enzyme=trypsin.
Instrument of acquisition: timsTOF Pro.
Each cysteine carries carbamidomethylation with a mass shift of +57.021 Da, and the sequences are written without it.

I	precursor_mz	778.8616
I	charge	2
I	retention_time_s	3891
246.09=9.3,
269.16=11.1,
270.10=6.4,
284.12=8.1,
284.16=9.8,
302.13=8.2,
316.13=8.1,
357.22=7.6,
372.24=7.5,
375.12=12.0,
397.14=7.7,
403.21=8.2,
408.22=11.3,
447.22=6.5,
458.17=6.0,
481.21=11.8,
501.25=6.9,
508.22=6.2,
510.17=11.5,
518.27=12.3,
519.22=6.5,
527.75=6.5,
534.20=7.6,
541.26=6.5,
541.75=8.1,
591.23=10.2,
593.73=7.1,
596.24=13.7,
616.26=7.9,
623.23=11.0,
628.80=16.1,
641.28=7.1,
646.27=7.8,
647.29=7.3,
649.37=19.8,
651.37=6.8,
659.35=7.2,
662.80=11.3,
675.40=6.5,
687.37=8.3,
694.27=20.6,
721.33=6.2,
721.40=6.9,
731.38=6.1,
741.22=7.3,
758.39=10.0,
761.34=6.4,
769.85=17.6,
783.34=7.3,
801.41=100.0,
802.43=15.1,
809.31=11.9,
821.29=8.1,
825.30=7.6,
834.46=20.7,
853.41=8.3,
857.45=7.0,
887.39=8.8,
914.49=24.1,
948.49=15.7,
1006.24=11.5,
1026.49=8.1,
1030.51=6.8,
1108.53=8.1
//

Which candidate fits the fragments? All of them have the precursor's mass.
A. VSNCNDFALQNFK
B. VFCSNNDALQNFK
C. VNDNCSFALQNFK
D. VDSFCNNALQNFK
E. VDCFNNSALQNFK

D - VDSFCNNALQNFK.

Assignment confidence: 0.99
Ion assignments:
- 408.22: y3
- 649.37: y5
- 834.46: y7
- 948.49: y8
- 1108.53: y9
- 302.13: b3
- 518.27: y4-H2O
- 284.12: b3-H2O
- 591.23: b5-H2O
- 769.85: prec-H2O 2+